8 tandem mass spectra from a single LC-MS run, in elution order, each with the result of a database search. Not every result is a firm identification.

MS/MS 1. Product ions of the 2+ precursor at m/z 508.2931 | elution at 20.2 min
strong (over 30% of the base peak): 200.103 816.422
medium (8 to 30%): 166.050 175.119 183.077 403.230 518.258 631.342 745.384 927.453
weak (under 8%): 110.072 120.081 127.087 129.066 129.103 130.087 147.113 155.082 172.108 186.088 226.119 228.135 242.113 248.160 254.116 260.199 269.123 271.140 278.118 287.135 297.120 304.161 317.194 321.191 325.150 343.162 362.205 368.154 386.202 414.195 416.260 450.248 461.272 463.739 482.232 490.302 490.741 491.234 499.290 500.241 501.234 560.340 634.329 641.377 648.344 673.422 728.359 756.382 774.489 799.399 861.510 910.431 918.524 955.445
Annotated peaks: {"a2": 127.087, "y1-H2O": 129.103, "y1-NH3": 130.087, "y1": 147.113, "b2": 155.082, "b3": 242.113, "y2": 248.160, "b4-H2O": 325.150, "b4": 343.162, "y3": 362.205, "y4": 461.272, "p-H2O^2+": 499.290, "y5": 560.340, "y6": 673.422, "y8": 861.510, "y9": 918.524}
Ranked matches:
1. PGSTLVVNTK, probability 0.90
Modified residues: none
Bond coverage: 9 of 9
Order not shown by the fragments: none

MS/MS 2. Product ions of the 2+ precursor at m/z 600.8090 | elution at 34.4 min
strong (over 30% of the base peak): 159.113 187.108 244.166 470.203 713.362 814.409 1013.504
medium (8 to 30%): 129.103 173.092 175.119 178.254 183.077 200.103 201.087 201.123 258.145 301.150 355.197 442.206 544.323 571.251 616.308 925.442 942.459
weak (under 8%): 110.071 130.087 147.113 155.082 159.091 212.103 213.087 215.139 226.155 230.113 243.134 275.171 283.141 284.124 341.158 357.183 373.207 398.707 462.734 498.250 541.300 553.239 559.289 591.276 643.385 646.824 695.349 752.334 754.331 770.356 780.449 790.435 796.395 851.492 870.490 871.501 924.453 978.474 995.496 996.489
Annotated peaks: {"y1-H2O": 129.103, "y1-NH3": 130.087, "y1": 147.113, "PG internal": 155.082, "Imm-W": 159.091, "a2": 159.113, "b2": 187.108, "AQ internal": 200.103, "QT-H2O internal": 212.103, "y2-H2O": 226.155, "QT internal": 230.113, "y2": 244.166, "b3": 258.145, "AQT-H2O internal": 283.141, "AQT internal": 301.150, "PGW internal": 341.158, "y3-H2O": 355.197, "y6^2+": 357.183, "y3": 373.207, "y7-H2O^2+": 398.707, "TPGW internal": 442.206, "y8-H2O^2+": 462.734, "PGWE internal": 470.203, "y9-H2O^2+": 498.250, "y4": 559.289, "y5": 616.308, "y6-H2O": 695.349, "y6": 713.362, "y7-H2O": 796.395, "y7": 814.409, "y8-H2O": 924.453, "y8-NH3": 925.442, "y8": 942.459, "y9-H2O": 995.496, "y9-NH3": 996.489, "y9": 1013.504}
Ranked matches:
1. SVAQTPGWEPK selected as M+1, probability 0.99
Modified residues: none
Bond coverage: 9 of 10
Order not shown by the fragments: S1-V2

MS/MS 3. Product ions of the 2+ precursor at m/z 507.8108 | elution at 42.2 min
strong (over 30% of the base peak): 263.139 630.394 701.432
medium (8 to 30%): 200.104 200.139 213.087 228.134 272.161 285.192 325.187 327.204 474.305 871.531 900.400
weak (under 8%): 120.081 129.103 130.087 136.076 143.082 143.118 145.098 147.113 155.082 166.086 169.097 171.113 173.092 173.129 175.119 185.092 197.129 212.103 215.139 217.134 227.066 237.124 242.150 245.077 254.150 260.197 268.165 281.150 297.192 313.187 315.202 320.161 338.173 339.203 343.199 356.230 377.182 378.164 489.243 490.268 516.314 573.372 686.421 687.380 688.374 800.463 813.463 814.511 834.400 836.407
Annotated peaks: {"b2": 143.082, "y1": 175.119, "b3": 200.104, "AGV internal": 228.134, "AGL internal": 242.150, "a4": 285.192, "b4": 313.187, "y3-NH3": 356.230, "y4": 474.305, "y5": 573.372, "y6": 630.394, "y7": 701.432, "y8": 814.511, "y9": 871.531}
Ranked matches:
1. AAGLAGVTVVR selected as M+1, probability 0.99
Modified residues: none
Bond coverage: 7 of 10
Order not shown by the fragments: T8-V10

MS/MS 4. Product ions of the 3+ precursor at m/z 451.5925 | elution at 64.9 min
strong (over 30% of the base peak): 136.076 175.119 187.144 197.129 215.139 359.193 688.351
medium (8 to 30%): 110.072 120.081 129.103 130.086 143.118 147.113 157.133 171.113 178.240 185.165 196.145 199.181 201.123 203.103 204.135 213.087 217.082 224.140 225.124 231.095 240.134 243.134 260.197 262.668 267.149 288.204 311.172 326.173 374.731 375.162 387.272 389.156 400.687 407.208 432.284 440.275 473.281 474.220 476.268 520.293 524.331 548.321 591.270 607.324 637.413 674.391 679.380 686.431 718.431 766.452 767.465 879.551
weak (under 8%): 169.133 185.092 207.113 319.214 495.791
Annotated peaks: {"Imm-H": 110.072, "y1": 175.119, "a2": 215.139, "b2-H2O": 225.124, "b2": 243.134, "y4^2+": 262.668, "y2": 288.204, "y5^2+": 319.214, "b3-H2O": 326.173, "y6-H2O^2+": 374.731, "y3": 387.272, "y7^2+": 440.275, "y8-H2O^2+": 495.791, "y4": 524.331, "y5": 637.413, "y6": 766.452, "y7": 879.551}
Ranked matches:
1. ELTEIELHVLR selected as M+1, probability 0.99
Modified residues: none
Bond coverage: 8 of 10
Order not shown by the fragments: E1-L2, T3-E4

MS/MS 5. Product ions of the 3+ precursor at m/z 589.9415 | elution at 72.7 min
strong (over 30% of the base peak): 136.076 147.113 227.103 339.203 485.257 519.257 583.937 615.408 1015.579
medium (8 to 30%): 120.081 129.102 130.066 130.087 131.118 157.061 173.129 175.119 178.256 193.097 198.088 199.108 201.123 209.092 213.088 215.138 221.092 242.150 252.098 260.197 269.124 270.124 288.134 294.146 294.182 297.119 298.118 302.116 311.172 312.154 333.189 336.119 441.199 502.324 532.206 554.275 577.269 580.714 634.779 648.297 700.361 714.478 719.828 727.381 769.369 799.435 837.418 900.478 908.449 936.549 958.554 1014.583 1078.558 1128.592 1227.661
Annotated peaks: {"y1": 175.119, "b2-H2O": 213.088, "b3-H2O": 312.154, "y3": 333.189, "y5": 519.257, "p-H2O^3+": 583.937, "y12^2+": 634.779, "y6": 648.297, "y14^2+": 719.828, "y15^2+": 769.369}
Ranked matches:
1. ETVAVDLPSGLEADTGR with a calcium ion in place of two protons (+37.947 Da) (unlocalised), probability 0.40

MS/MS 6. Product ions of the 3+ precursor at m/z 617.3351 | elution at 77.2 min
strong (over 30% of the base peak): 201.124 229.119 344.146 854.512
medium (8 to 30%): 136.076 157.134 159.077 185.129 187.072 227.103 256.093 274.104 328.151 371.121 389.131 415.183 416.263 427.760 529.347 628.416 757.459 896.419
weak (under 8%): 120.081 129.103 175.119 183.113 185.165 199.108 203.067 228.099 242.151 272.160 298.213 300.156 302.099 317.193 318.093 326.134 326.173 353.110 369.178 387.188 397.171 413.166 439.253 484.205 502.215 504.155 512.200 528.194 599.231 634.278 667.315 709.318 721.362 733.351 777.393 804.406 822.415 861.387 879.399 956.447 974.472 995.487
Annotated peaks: {"Imm-F": 120.081, "Imm-Y": 136.076, "y1": 175.119, "VAA internal": 242.151, "y3": 317.193, "N(+0.98)EV-H2O internal": 326.134, "VPE internal": 326.173, "N(+0.98)EV internal": 344.146, "y4": 416.263, "y8^2+": 427.760, "PEVL internal": 439.253, "y5": 529.347, "y6": 628.416, "b5": 634.278, "b6": 733.351, "y7": 757.459, "y8": 854.512, "b7": 896.419, "b8": 995.487}
Ranked matches:
1. FKNN(+0.98)EVYVPEVLVAAR selected as M+1, probability 0.45
2. FKN(+0.98)NEVYVPEVLVAAR selected as M+1, probability 0.40

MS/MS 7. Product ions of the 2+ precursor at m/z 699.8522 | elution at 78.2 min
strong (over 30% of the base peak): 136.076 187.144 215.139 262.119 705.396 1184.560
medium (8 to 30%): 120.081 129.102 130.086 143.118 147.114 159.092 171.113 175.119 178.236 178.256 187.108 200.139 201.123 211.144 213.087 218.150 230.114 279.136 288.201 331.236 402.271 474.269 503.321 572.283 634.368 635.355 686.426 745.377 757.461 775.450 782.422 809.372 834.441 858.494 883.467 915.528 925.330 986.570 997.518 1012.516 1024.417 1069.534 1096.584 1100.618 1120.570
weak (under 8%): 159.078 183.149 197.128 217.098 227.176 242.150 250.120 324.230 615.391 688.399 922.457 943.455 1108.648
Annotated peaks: {"Imm-F": 120.081, "y1-H2O": 129.102, "y1-NH3": 130.086, "y1": 147.114, "y2-NH3": 187.108, "a2": 187.144, "b2-H2O": 197.128, "b2": 215.139, "y7-CH4SO": 745.377, "y7": 809.372, "y8": 922.457, "y10": 1184.560}
Ranked matches:
1. TLFN(+0.98)LSLEEM(+15.99)GK, probability 0.40
2. TLFNLSLEEM(+15.99)GK selected as M+1, probability 0.30

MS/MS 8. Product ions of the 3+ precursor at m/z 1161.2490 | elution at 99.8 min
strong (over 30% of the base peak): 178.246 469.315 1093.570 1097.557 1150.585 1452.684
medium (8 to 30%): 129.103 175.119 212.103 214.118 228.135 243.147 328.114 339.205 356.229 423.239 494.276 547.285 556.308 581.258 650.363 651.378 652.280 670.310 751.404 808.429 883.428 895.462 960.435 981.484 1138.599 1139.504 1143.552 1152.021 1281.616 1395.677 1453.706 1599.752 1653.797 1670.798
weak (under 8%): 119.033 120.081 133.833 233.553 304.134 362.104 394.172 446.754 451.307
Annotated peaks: {"Imm-F": 120.081, "y1": 175.119, "VN internal": 214.118, "b2": 228.135, "NK internal": 243.147, "TMA internal": 304.134, "PDD internal": 328.114, "b3-NH3": 339.205, "b3": 356.229, "y3": 423.239, "b4-H2O": 451.307, "b4": 469.315, "y4": 494.276, "y11^2+": 547.285, "y6": 650.363, "y7": 751.404, "y8": 808.429, "y9": 895.462, "y11": 1093.570, "b11": 1138.599, "y12": 1150.585, "y13": 1281.616, "y14": 1395.677, "y15": 1452.684, "y16": 1599.752, "b33^2+": 1653.797, "y17": 1670.798}
Ranked matches:
1. INKIPDDLGTAVNVQTMAFGNMGPTSGTGVAFTR selected as M+1, probability 0.80
2. INKIPDELGTAVNVQSMAFGNMGPTSGTGVAFTR selected as M+1, probability 0.15

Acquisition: The sample under study is from Moorella thermoacetica ATCC 39073. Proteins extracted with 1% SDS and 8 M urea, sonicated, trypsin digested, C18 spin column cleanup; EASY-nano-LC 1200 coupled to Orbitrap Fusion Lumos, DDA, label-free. Conditions of this sample: strain: ATCC 39073. For digestion, trypsin was used. These are HCD spectra acquired on Orbitrap Fusion Lumos.